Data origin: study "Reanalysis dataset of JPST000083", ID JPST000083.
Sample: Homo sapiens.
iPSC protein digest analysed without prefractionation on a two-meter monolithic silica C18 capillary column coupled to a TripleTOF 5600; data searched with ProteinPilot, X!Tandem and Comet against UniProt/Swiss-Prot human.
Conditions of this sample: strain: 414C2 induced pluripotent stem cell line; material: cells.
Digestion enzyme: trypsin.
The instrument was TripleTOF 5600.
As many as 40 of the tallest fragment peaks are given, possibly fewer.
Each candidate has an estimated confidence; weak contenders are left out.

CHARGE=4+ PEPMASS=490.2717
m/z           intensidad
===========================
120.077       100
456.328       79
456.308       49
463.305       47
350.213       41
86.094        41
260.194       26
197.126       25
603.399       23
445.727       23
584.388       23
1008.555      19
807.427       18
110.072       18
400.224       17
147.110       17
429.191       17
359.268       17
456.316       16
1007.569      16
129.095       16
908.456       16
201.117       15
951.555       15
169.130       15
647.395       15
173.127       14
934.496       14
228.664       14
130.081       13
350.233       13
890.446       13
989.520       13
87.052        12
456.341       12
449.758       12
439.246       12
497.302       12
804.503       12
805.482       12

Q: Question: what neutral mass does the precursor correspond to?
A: Using (m/z − 1.00728) × 4, the mass is 1957.058 Da.

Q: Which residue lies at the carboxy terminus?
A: Lysine, symbol K.

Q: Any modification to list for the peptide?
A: Affirmative: carbamidomethylation on C7.

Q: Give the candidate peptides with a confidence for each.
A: LVHLPSC(+57.02)TVFSNFPVIK 0.99

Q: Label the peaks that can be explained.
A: y1 +K at 147.110, y2 +I at 260.194, y3 +V at 359.268, y4 +P at 456.316, y4^2 at 228.664, b3 +LVH at 350.213, b4 +L at 463.305, b6 +PS at 647.395, b7 +C(+57.02) at 807.427, b8 +T at 908.456, y8-NH3 at 934.496, b8-H2O at 890.446, b8-H2O^2 at 445.727, b9-H2O at 989.520, imm(L/I) at 86.094, imm(H) at 110.072

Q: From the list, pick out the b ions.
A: b3, b4, b6, b7 and b8.

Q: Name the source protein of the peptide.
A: U3 small nucleolar RNA-associated protein 18 homolog (UTP18, Q9Y5J1), residues 501 to 517.

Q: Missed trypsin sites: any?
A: None were missed.